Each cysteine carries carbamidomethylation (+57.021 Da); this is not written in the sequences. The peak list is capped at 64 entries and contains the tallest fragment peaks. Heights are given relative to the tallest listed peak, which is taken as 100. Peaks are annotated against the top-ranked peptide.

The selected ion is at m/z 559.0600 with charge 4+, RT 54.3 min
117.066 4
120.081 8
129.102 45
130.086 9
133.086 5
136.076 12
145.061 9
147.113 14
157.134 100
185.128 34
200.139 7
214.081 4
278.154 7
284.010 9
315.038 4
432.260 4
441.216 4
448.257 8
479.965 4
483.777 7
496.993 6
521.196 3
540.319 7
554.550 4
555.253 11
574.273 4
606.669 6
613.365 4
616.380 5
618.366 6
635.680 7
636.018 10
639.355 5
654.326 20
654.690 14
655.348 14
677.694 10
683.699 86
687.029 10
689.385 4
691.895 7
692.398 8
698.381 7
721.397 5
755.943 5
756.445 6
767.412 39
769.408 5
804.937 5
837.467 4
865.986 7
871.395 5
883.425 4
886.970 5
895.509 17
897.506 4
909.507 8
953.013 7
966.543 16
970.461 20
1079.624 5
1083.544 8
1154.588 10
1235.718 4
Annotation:
y1 +K 147.11
y2 +M 278.15
y3 +Y 441.22
y4 +N 555.25
y5 +V 654.33
y6 +I 767.41
y7 +K 895.51
y7++ 448.26
y8 +A 966.54
y8++ 483.78
y9 +L 1079.62
y9++ 540.32
y11 +GV 1235.72
y11++ 618.37
y12++ +F 691.90
y13++ +K 755.94
y14++ +Y 837.47
y15++ +G 865.99
y16++ +S 909.51
y16+++ 606.67
y17++ +S 953.01
y17+++ 635.68
y18+++ +G 654.69
y19+++ +S 683.70
y20+++ +L 721.40
b2 +AL 185.13
b12 1154.59
y1-H2O 129.10
y1-NH3 130.09
a2 157.13
prec-H2O++++ 554.55
int. SG-CO 117.07
int. SG 145.06
int. AK 200.14
int. KFGV 432.26
imm F 120.08
imm Y 136.08
y17+++ isotope 636.02
y12++ isotope 692.40
y13++ isotope 756.45
Potential peptides: {"ALSGSSGYKFGVLAKIVNYMK": "confident, 99%"}
Elemental formula: C103H165N25O28S | Calculated mass: 2232.1977 Da | Precursor error: +5.9 ppm | Backbone bonds with an ion: 19 of 20 | Species: Homo sapiens | Stretches of unproven order: G11-V12

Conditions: Sample source (organism): Homo sapiens. The protease used was trypsin. The fragments were produced by HCD.